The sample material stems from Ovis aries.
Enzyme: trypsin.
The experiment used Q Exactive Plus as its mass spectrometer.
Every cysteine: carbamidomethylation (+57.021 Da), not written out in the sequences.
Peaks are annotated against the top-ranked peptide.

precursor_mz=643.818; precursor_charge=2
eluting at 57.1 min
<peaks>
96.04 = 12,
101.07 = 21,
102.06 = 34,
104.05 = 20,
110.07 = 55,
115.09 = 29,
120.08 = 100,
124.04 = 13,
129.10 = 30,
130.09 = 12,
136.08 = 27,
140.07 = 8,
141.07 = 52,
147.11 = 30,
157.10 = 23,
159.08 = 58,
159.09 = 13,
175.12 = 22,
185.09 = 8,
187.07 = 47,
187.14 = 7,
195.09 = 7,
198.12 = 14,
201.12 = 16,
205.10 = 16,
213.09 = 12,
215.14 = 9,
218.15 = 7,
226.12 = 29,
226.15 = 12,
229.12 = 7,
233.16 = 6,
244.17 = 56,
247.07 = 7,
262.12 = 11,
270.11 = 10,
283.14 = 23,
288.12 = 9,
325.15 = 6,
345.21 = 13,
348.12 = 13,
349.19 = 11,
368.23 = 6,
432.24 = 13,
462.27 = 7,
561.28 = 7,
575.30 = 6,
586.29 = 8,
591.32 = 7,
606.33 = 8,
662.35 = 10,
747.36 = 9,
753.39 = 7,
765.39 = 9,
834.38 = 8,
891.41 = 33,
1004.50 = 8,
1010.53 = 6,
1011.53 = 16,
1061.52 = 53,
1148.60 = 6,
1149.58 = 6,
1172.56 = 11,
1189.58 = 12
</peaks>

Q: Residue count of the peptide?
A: Number of residues: 11.

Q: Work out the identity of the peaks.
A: 1061.52 [y9], 102.06 [immonium E], 891.41 [y7], 226.12 [b2], 283.14 [b3], 175.12 [y1], 101.07 [immonium Q], 198.12 [a2], 159.09 [immonium W], 432.24 [y3], 1189.58 [y10], 1172.56 [y10-NH3], 747.36 [y5], 586.29 [y10-H2O++], 834.38 [y6], 1004.50 [y8], 561.28 [y4]

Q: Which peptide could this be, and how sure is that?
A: {"PQGLGSWEAWR": "99%"}

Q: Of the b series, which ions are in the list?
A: b2 and b3.